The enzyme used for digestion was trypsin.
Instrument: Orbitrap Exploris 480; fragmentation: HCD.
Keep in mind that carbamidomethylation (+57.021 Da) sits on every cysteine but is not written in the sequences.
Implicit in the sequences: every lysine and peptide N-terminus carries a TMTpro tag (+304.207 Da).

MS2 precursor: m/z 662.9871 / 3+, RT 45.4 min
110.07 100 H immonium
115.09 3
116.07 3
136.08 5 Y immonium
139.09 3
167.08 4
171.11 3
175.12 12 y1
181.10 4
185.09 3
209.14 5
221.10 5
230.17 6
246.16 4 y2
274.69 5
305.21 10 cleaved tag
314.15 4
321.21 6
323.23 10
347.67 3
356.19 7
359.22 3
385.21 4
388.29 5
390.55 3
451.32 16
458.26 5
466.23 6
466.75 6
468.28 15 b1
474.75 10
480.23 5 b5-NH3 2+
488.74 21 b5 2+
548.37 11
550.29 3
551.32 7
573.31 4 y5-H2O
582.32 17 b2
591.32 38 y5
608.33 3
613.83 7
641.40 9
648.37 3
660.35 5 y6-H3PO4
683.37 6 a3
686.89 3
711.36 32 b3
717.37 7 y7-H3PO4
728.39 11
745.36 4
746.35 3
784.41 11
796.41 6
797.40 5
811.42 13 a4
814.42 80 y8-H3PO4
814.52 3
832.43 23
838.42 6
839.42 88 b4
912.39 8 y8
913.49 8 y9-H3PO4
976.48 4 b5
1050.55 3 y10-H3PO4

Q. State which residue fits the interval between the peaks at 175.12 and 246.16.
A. The match is alanine (A): gap 71.04, residue mass 71.04.

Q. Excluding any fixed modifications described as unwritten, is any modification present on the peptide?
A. Yes. Present: phosphorylation on S9.

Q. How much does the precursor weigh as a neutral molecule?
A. It comes to 1985.939 Da, via (m/z − 1.00728) × 3.

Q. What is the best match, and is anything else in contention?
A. YNEQHVPGS[Phospho]PFTAR (confidence 99%)